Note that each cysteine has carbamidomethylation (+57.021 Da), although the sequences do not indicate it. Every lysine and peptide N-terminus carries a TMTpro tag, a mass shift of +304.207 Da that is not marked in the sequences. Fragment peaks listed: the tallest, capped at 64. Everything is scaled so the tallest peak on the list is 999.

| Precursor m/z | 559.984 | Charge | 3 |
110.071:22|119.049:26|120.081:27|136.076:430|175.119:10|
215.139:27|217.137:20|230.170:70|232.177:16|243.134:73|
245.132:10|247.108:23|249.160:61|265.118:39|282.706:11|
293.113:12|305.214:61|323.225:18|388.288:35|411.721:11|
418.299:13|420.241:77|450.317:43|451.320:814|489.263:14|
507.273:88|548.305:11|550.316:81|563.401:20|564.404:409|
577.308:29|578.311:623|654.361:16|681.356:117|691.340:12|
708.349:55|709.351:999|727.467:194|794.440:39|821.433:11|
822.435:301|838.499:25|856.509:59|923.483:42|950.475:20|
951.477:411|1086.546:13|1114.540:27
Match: DSAMLEYLK (0.99)
Chemical formula: C63[13C]14H126N12[15N]4O22S; Monoisotopic mass: 1676.9304 Da; Matched intensity: 90%; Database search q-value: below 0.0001; Source protein: Ezrin (Ezr, P26040); Location: 185-193; Species: Mus musculus; Residues whose order the peaks leave open: none
Interpreted peaks: 451.320 y1, 564.404 y2, 282.706 y2^2+, 727.467 y3, 856.509 y4, 420.241 b1, 507.273 b2, 578.311 b3, 709.351 b4, 822.435 b5, 951.477 b6, 1114.540 b7, 838.499 y4-H2O, 489.263 b2-H2O, 691.340 b4-H2O, 550.316 a3, 681.356 a4, 794.440 a5, 923.483 a6, 1086.546 a7, 215.139 int LE-CO, 217.137 int ML-CO, 243.134 int LE, 245.132 int ML, 265.118 int EY-CO, 293.113 int EY, 136.076 imm Y, 305.214 tag ion

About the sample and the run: Sample origin: Mus musculus. Recorded for this sample: material: chondrocytes; extract: total protein (unenriched); fraction: 05. Enzymatic digestion was performed using trypsin. Run on Orbitrap Fusion Lumos.